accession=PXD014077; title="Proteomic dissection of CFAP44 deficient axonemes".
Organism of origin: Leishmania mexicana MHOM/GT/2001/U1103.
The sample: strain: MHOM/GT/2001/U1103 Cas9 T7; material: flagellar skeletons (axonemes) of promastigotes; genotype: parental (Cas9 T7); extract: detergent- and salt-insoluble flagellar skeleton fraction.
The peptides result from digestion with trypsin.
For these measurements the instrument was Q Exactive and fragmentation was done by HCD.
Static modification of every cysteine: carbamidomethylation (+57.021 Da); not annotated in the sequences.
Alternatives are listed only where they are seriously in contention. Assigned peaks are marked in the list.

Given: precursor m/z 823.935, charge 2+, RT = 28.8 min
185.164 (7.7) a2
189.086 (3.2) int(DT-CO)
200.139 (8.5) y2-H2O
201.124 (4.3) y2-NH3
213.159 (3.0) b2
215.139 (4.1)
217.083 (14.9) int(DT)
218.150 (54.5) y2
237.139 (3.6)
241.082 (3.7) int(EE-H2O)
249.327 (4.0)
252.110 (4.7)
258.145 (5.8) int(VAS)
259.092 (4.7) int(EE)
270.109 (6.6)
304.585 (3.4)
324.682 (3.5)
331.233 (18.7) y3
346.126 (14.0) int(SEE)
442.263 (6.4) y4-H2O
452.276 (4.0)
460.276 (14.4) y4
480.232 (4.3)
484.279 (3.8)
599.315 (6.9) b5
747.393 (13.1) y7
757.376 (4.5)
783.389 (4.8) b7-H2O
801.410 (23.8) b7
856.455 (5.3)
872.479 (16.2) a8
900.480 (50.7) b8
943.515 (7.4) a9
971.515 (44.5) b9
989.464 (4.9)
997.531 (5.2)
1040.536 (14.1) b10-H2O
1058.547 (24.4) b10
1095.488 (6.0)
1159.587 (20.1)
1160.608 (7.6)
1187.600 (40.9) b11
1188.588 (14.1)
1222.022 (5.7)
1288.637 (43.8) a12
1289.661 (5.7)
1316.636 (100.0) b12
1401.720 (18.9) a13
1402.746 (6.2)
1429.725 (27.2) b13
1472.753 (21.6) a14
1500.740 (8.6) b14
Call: IVDRDTTVASEELAK (almost certain)
PTMs: none; Chemical formula: C69H119N19O27; Explained intensity: 83%; Bond coverage: 10 of 14; From protein: Uncharacterized protein (LMXM_29_3680, E9B1E2); Residues: 209-223; Protein's organism: Leishmania mexicana; Measured neutral mass: 1645.855 Da